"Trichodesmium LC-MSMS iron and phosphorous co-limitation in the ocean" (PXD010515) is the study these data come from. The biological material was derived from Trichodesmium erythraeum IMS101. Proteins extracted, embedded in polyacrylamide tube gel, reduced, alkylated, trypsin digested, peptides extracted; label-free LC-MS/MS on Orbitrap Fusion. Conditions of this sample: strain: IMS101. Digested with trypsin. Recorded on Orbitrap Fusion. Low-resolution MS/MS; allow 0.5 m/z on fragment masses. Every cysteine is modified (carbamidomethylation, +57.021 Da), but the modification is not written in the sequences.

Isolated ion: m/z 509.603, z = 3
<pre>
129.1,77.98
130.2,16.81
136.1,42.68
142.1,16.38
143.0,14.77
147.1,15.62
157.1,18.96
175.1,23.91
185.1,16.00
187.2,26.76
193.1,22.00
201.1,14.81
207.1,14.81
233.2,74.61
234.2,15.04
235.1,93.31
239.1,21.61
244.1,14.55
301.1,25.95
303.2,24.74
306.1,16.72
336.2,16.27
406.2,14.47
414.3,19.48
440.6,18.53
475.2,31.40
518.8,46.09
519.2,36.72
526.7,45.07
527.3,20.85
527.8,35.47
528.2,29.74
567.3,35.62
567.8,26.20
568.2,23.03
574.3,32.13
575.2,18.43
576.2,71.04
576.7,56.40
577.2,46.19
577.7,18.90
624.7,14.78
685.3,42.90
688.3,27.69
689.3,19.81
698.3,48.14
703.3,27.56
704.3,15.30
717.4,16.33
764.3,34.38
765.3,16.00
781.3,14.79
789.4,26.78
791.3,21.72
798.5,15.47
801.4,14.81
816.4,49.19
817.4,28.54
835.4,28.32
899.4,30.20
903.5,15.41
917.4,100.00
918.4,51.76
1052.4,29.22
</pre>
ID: FIDPHTIEVGDRK - 0.99
PTMs: none
Molecular formula: C68H107N19O21
Matched intensity: 37%
Protein match: Glutathione reductase (Tery_4747, Q10VM1)
Protein's organism: Trichodesmium erythraeum
Precursor neutral mass: 1525.787 Da
Peaks accounted for: 147.1 -> y1, 303.2 -> y2, 475.2 -> y4, 574.3 -> y5, 703.3 -> y6, 235.1 -> y6 3+, 816.4 -> y7, 917.4 -> y8, 528.2 -> y9 2+, 576.2 -> y10 2+, 1052.4 -> b9, 526.7 -> b9 2+, 233.2 -> a2, 704.3 -> y6 13C, 817.4 -> y7 13C, 918.4 -> y8 13C